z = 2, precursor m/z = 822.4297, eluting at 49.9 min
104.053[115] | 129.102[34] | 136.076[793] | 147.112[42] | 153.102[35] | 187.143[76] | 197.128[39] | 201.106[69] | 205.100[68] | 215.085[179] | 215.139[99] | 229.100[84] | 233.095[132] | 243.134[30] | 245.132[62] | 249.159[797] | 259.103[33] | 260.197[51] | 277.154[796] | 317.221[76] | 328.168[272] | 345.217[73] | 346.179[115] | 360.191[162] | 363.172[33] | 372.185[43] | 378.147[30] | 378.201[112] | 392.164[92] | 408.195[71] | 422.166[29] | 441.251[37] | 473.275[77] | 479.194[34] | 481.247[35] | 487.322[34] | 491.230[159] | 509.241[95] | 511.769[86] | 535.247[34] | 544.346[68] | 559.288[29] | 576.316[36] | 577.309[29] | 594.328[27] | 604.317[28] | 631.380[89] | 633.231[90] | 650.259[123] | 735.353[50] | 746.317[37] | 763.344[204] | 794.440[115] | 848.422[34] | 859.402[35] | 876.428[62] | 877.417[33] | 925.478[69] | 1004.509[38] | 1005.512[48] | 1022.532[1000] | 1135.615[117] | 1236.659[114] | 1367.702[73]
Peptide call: YLMTLPMYSGNILK 0.99
Elemental formula: C76H122N16O20S2; Precursor neutral mass: 1642.845 Da; Residues the ladder does not order: Y1-L2, N11-I12
Matched peaks: 147.112 = y1, 260.197 = y2, 487.322 = y4, 544.346 = y5, 631.380 = y6, 794.440 = y7, 925.478 = y8, 1022.532 = y9, 511.769 = y9 2+, 1135.615 = y10, 1236.659 = y11, 1367.702 = y12, 277.154 = b2, 408.195 = b3, 509.241 = b4, 129.102 = y1-H2O, 1005.512 = y9-NH3, 491.230 = b4-H2O, 604.317 = b5-H2O, 249.159 = a2, 481.247 = a4, 187.143 = int. TL-CO, 197.128 = int. TL-H2O, 201.106 = int. PM-CO, 205.100 = int. MT-CO, 215.085 = int. MT-H2O, 215.139 = int. TL, 229.100 = int. PM, 233.095 = int. MT, 245.132 = int. LM, 259.103 = int. SGN, 328.168 = int. LMT-H2O, 346.179 = int. LMT, 372.185 = int. SGNI, 392.164 = int. PMY, 422.166 = int. YSGN, 479.194 = int. PMYS, 650.259 = int. PMYSGN, 104.053 = Imm-M, 136.076 = Imm-Y

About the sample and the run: Proteolysis was carried out with trypsin. How were the spectra acquired? On Q Exactive HF, using HCD.